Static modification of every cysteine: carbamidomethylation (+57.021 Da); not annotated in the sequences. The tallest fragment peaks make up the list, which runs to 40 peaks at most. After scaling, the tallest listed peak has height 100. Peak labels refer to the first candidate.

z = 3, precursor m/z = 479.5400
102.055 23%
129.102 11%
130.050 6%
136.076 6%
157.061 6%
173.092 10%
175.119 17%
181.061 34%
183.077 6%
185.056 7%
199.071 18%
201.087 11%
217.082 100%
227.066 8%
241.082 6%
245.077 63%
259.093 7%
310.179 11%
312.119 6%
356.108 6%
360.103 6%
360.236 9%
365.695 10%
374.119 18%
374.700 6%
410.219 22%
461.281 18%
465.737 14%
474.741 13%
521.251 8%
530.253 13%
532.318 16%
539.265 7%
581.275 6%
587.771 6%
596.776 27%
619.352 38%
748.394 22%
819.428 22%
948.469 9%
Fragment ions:
175.119,y1 +R
360.236,y3 +GK
461.281,y4 +T
532.318,y5 +A
619.352,y6 +S
310.179,y6^2
748.394,y7 +E
374.700,y7^2
819.428,y8 +A
410.219,y8^2
948.469,y9 +E
474.741,y9^2
539.265,y10^2 +E
596.776,y11^2 +D
245.077,b2 +DE
360.103,b3 +D
365.695,y7-H2O^2
465.737,y9-H2O^2
530.253,y10-H2O^2
587.771,y11-H2O^2
227.066,b2-H2O
217.082,a2
173.092,int(AT)
183.077,int(EA-H2O)
201.087,int(EA)
241.082,int(EE-H2O)
259.093,int(EE)
356.108,int(EDE-H2O)
374.119,int(EDE)
102.055,imm. E
Proposed peptide: DEDEEAESATGKR, probability 99%
Molecular formula: C55H89N17O28 | Error: -5.6 ppm | Matched intensity: 83% | Bonds covered: 10 of 12 | Protein: Prothymosin alpha (PTMA, P06454) | Protein positions: 78-90 | Taxon: Homo sapiens

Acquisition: The material is from Homo sapiens. Sample details: material: prostate tissue, FFPE radical prostatectomy; method: Super-SILAC spike-in standard, Q Exactive; extract: whole cell protein extract, FASP digest, SAX fractionation. Spectra were acquired by HCD fragmentation.